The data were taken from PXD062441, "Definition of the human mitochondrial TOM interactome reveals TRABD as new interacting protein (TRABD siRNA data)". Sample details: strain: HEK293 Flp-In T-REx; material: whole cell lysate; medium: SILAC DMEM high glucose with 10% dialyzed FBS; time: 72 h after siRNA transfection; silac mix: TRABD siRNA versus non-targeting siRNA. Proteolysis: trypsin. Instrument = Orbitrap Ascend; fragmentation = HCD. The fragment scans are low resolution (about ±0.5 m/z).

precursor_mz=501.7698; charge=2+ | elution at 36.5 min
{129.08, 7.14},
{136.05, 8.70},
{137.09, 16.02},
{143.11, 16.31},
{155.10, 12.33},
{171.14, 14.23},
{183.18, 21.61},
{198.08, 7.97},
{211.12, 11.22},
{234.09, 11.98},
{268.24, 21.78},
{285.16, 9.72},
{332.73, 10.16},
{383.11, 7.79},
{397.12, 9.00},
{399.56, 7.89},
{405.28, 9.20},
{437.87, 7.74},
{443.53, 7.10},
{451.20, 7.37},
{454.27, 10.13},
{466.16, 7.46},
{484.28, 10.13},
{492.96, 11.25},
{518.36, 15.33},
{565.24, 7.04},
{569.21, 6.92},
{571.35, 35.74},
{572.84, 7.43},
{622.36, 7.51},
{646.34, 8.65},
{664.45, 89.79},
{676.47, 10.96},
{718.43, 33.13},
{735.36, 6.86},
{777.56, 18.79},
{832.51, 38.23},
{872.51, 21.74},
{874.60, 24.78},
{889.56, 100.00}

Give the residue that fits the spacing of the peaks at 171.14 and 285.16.
Subtraction gives 114.02, which matches the residue mass of asparagine (N) (114.04).

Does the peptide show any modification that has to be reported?
Yes. Mods: a heavy SILAC label on K9.

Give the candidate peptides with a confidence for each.
IGNFSTDIK[Label:13C(6)15N(2)], 99%

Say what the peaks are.
- y(1), 155.10
- y(2), 268.24
- y(4), 484.28
- y(5), 571.35
- y(6), 718.43
- y(7), 832.51
- y(8), 889.56
- b(2), 171.14
- b(3), 285.16
- b(7), 735.36
- y(1)-H2O, 137.09
- y(4)-H2O, 466.16
- y(8)-NH3, 872.51
- a(2), 143.11
- precursor-H2O 2+, 492.96

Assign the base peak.
The peak at m/z 889.56 comes from y(8), that is, the last 8 residues (GNFSTDIK), charge 1+.

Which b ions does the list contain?
b2, b3 and b7.